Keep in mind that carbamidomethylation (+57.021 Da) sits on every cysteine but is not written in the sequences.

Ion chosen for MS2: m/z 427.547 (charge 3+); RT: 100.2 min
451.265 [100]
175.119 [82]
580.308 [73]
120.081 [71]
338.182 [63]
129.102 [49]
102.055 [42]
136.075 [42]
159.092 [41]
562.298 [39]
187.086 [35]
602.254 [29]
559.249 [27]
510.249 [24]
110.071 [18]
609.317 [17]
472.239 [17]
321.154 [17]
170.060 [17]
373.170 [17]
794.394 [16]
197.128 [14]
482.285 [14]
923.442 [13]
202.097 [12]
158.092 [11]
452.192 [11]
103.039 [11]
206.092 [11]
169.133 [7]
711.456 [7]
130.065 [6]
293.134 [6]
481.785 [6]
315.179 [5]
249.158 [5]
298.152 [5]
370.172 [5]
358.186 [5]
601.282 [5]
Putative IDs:
1. (+43.01)-WKEDVELYR, probability 80%
2. WK(+43.01)EDVELYR, probability 5%
3. something unlisted, probability 15%
The site of the modification is ambiguous.
Neutral mass: 1279.619 Da
Fragment annotation (best match):
mz,ion
102.055,E immonium
136.075,Y immonium
158.092,y1-NH3
159.092,W immonium
175.119,y1
202.097,a1
321.154,y2-NH3
338.182,y2
358.186,b2
373.170,int KED
451.265,y3
472.239,int KEDV
562.298,y4-H2O
580.308,y4
602.254,b4
923.442,y7

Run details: Peptides were generated by digestion with trypsin. The data come from Q Exactive Plus.